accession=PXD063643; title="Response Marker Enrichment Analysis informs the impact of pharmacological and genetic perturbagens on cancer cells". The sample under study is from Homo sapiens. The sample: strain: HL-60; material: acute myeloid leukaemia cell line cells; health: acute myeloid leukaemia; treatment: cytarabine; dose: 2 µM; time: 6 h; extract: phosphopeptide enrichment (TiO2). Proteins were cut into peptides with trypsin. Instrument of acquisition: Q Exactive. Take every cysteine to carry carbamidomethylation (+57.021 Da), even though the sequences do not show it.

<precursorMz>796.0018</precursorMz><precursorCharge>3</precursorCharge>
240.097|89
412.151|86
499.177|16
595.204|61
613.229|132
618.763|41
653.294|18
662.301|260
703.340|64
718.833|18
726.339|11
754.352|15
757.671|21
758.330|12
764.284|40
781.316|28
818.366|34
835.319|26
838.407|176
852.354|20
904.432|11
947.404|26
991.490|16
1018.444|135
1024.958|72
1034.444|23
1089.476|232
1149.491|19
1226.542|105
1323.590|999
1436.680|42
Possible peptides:
  [Acetyl]-S[Phospho]QGDSNPAAIPHAAEDIQGDDR, probability 90%
  [Acetyl]-SQGDS[Phospho]NPAAIPHAAEDIQGDDR, probability 10%
Molecular formula: C93H145N30O42P; Matched intensity: 90%; Backbone bonds with an ion: 11 of 21; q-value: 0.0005; Protein match: Platelet-activating factor acetylhydrolase IB subunit alpha2 (PAFAH1B2, P68402); Species: Homo sapiens; Measured neutral mass: 2384.984 Da; Residues the ladder does not order: S1-Q2, G3-N6, P7-A8, I17-R22
Fragment assignments, taking the likeliest candidate: 1323.590 y12 | 662.301 y12^2 | 1089.476 y10 | 838.407 y16^2 | 1018.444 y9 | 613.229 b6-98 | 1226.542 y11 | 240.097 b2-98 | 412.151 b4-98 | 1024.958 y20^2 | 703.340 y6 | 1436.680 y13 | 818.366 y7 | 781.316 b8-98 | 947.404 y8 | 852.354 b9-98 | 718.833 y13^2 | 653.294 y12-18^2 | 499.177 b5-98 | 754.352 y14^2